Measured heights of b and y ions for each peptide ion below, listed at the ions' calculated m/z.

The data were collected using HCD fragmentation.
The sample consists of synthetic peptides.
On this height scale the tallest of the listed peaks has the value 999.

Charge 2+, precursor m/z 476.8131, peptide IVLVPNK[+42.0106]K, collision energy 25
(213.160, 639) <b2>
(264.661, 50) <y4++>
(317.218, 30) <y2>
(326.244, 330) <b3>
(370.737, 20) <y6++>
(420.271, 10) <y7++>
(425.312, 70) <b4>
(431.261, 20) <y3>
(528.314, 999) <y4>
(627.382, 290) <y5>
(740.466, 899) <y6>
(839.535, 80) <y7>

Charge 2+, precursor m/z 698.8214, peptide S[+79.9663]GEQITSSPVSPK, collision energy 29
(147.113, 30) <y1>
(225.027, 50) <b2>
(244.166, 200) <y2>
(331.198, 170) <y3>
(354.070, 190) <b3>
(401.719, 20) <y8++>
(482.128, 200) <b4>
(522.290, 60) <y10++>
(527.319, 240) <y5>
(595.212, 80) <b5>
(614.351, 160) <y6>
(696.260, 20) <b6>
(701.383, 300) <y7>
(802.430, 999) <y8>
(915.515, 450) <y9>
(1043.573, 350) <y10>

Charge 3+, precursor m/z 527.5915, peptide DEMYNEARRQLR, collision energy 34
(175.119, 872) <y1>
(245.077, 904) <b2>
(286.685, 48) <y4++>
(288.203, 63) <y2>
(364.736, 16) <y5++>
(376.117, 95) <b3>
(400.254, 301) <y6++>
(416.262, 63) <y3>
(464.775, 63) <y7++>
(521.797, 301) <y8++>
(583.256, 16) <b9++>
(603.329, 857) <y9++>
(647.286, 48) <b10++>
(668.849, 999) <y10++>
(703.828, 48) <b11++>
(733.370, 79) <y11++>

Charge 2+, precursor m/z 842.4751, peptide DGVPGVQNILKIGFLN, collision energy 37
(133.061, 866) <y1>
(173.056, 311) <b2>
(246.145, 999) <y2>
(272.124, 400) <b3>
(369.177, 200) <b4>
(393.213, 133) <y3>
(426.198, 200) <b5>
(450.235, 111) <y4>
(525.267, 111) <b6>
(563.319, 333) <y5>
(580.345, 111) <y10++>
(653.325, 22) <b7>
(691.414, 955) <y6>
(706.917, 511) <y13++>
(804.498, 799) <y7>
(880.452, 67) <b9>
(917.582, 200) <y8>
(1031.625, 244) <y9>
(1159.683, 133) <y10>
(1234.715, 22) <b12>
(1258.752, 22) <y11>
(1315.773, 44) <y12>

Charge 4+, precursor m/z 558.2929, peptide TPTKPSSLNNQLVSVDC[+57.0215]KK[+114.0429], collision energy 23
(199.108, 30) <b2>
(275.144, 30) <y3++>
(332.658, 30) <y4++>
(382.192, 80) <y5++>
(406.729, 30) <b8++>
(425.708, 220) <y6++>
(463.751, 40) <b9++>
(473.573, 20) <y11+++>
(475.242, 130) <y7++>
(520.772, 60) <b10++>
(531.784, 60) <y8++>
(540.279, 50) <y13+++>
(549.281, 180) <y3>
(584.801, 689) <b11++>
(595.814, 20) <y9++>
(641.344, 400) <b12++>
(652.835, 60) <y10++>
(664.308, 420) <y4>
(678.021, 70) <y17+++>
(690.878, 120) <b13++>
(699.367, 40) <b7>
(709.856, 90) <y11++>
(710.372, 120) <y18+++>
(734.394, 70) <b14++>
(763.377, 190) <y5>
(766.398, 30) <y12++>
(850.409, 999) <y6>
(901.957, 30) <y15++>
(949.477, 340) <y7>
(1040.537, 30) <b10>
(1062.561, 50) <y8>

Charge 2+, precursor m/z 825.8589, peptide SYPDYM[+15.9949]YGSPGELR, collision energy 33
(175.119, 170) <y1>
(251.103, 130) <b2>
(288.203, 370) <y2>
(348.155, 80) <b3>
(417.246, 20) <y3>
(463.182, 20) <b4>
(474.267, 50) <y4>
(513.240, 30) <y9++>
(571.320, 719) <y5>
(594.771, 70) <y10++>
(626.246, 10) <b5>
(658.352, 250) <y6>
(700.811, 919) <y12++>
(715.373, 999) <y7>
(782.343, 30) <y13++>
(878.437, 969) <y8>
(1025.472, 270) <y9>
(1188.535, 160) <y10>
(1303.562, 170) <y11>
(1400.615, 150) <y12>

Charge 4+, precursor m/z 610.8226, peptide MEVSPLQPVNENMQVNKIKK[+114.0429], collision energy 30
(261.090, 100) <b2>
(261.156, 130) <y1>
(360.159, 50) <b3>
(389.251, 130) <y2>
(447.191, 160) <b4>
(487.261, 10) <y11+++>
(502.335, 50) <y3>
(544.244, 240) <b5>
(552.635, 250) <y13+++>
(608.845, 40) <y9++>
(630.430, 30) <y4>
(657.328, 180) <b6>
(665.367, 20) <y16+++>
(673.366, 50) <y10++>
(694.377, 20) <y17+++>
(730.388, 380) <y11++>
(744.473, 70) <y5>
(779.922, 130) <y12++>
(785.386, 100) <b7>
(828.448, 999) <y13++>
(843.541, 50) <y6>
(892.478, 20) <y14++>
(971.600, 40) <y7>
(997.546, 20) <y16++>
(1102.640, 20) <y8>
(1216.683, 30) <y9>

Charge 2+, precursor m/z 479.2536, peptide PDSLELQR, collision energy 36
(175.119, 310) <y1>
(213.087, 410) <b2>
(300.119, 250) <b3>
(303.178, 90) <y2>
(413.203, 20) <b4>
(416.262, 340) <y3>
(542.246, 20) <b5>
(545.304, 400) <y4>
(658.388, 200) <y5>
(745.420, 959) <y6>
(860.447, 999) <y7>

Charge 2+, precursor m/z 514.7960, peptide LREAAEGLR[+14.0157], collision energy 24
(189.135, 979) <y1>
(270.192, 320) <b2>
(359.240, 490) <y3>
(399.235, 450) <b3>
(470.272, 440) <b4>
(630.357, 370) <y6>
(670.352, 669) <b6>
(759.400, 779) <y7>
(840.457, 999) <b8>

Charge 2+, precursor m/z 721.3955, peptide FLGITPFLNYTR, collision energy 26
(175.119, 10) <y1>
(261.160, 240) <b2>
(276.167, 20) <y2>
(318.181, 350) <b3>
(431.265, 90) <b4>
(439.230, 40) <y3>
(455.743, 120) <y7++>
(506.267, 120) <y8++>
(532.313, 140) <b5>
(553.273, 40) <y4>
(591.319, 20) <y10++>
(647.861, 30) <y11++>
(666.357, 30) <y5>
(813.425, 40) <y6>
(910.478, 999) <y7>
(1011.526, 669) <y8>
(1124.610, 40) <y9>
(1181.631, 390) <y10>

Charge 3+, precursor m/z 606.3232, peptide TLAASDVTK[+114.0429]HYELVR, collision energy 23
(215.139, 200) <b2>
(286.176, 60) <b3>
(357.213, 20) <b4>
(580.315, 20) <y8++>
(629.849, 20) <y9++>
(679.377, 10) <y5>
(687.362, 40) <y10++>
(730.878, 160) <y11++>
(766.397, 230) <y12++>
(801.915, 999) <y13++>
(816.436, 10) <y6>
(858.457, 20) <y14++>

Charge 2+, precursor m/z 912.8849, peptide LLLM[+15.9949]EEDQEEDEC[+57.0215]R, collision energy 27
(175.119, 100) <y1>
(227.175, 709) <b2>
(335.150, 240) <y2>
(340.259, 260) <b3>
(464.192, 250) <y3>
(487.295, 240) <b4>
(579.219, 370) <y4>
(616.337, 130) <b5>
(669.741, 10) <y10++>
(708.262, 370) <y5>
(743.259, 450) <y11++>
(745.380, 110) <b6>
(799.801, 999) <y12++>
(837.304, 430) <y6>
(856.343, 140) <y13++>
(860.407, 130) <b7>
(965.363, 330) <y7>
(988.466, 70) <b8>
(1080.390, 659) <y8>
(1117.508, 60) <b9>
(1209.432, 549) <y9>
(1246.551, 40) <b10>
(1338.475, 759) <y10>
(1361.578, 30) <b11>
(1485.510, 410) <y11>
(1490.620, 30) <b12>
(1598.594, 210) <y12>
(1650.651, 10) <b13>

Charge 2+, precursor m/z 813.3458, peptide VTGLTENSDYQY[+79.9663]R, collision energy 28
(175.119, 80) <y1>
(201.123, 210) <b2>
(258.145, 240) <b3>
(371.229, 130) <b4>
(418.149, 160) <y2>
(472.277, 100) <b5>
(546.207, 140) <y3>
(577.711, 20) <y8++>
(601.319, 50) <b6>
(628.235, 140) <y9++>
(684.777, 30) <y10++>
(709.271, 330) <y4>
(713.288, 110) <y11++>
(715.362, 30) <b7>
(763.812, 160) <y12++>
(824.297, 270) <y5>
(911.329, 420) <y6>
(1025.372, 699) <y7>
(1154.415, 420) <y8>
(1255.463, 999) <y9>
(1368.547, 50) <y10>
(1425.568, 250) <y11>

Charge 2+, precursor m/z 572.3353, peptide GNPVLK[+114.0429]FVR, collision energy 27
(172.072, 60) <b2>
(175.119, 40) <y1>
(269.124, 40) <b3>
(274.187, 30) <y2>
(368.193, 40) <b4>
(388.742, 10) <y5++>
(421.256, 60) <y3>
(481.277, 20) <b5>
(486.803, 999) <y7++>
(543.825, 20) <y8++>
(663.394, 120) <y4>
(723.415, 10) <b6>
(776.478, 230) <y5>
(875.546, 60) <y6>
(972.599, 160) <y7>